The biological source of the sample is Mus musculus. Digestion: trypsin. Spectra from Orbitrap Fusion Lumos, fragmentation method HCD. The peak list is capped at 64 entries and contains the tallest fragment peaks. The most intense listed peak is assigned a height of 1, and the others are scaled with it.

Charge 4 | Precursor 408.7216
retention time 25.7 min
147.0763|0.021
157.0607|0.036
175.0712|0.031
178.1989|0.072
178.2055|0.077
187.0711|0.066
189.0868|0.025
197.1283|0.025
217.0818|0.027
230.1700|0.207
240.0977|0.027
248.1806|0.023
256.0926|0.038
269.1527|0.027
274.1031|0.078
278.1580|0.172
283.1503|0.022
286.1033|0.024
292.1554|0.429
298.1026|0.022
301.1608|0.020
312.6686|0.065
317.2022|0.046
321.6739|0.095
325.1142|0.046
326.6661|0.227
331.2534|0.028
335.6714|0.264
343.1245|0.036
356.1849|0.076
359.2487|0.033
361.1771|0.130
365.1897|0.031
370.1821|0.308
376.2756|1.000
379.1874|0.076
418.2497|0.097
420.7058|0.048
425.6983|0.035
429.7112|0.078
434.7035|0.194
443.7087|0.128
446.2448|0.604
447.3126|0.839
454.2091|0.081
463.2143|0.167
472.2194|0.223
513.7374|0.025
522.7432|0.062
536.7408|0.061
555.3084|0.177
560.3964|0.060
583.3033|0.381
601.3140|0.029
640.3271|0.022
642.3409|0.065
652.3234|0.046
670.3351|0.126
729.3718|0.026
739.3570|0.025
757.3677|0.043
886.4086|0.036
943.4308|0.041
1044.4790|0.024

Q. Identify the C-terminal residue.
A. The residue is lysine (K).

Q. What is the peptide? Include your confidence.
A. (tmt)-SEHSSEGELAK(tmt)
Confidence: almost certain

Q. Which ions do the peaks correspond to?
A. {"y1": 376.2756, "y2": 447.3126, "y3": 560.3964, "b1": 317.2022, "b2": 446.2448, "b3": 583.3033, "b3^2": 292.1554, "b4": 670.3351, "b4^2": 335.6714, "b5": 757.3677, "b5^2": 379.1874, "b6": 886.4086, "b6^2": 443.7087, "b7": 943.4308, "b7^2": 472.2194, "b8^2": 536.7408, "y1-NH3": 359.2487, "b3-H2O^2": 283.1503, "b4-H2O": 652.3234, "b4-H2O^2": 326.6661, "b5-H2O": 739.3570, "b5-H2O^2": 370.1821, "b6-H2O^2": 434.7035, "b7-H2O^2": 463.2143, "a2": 418.2497, "a3": 555.3084, "a4": 642.3409, "a5": 729.3718, "int(SS-CO)": 147.0763, "int(SS-H2O)": 157.0607, "int(SS)": 175.0712, "int(EG)": 187.0711, "int(SE-CO)": 189.0868, "int(SE)": 217.0818, "int(SEG-H2O)": 256.0926, "int(SEG)": 274.1031, "tag ion": 230.1700}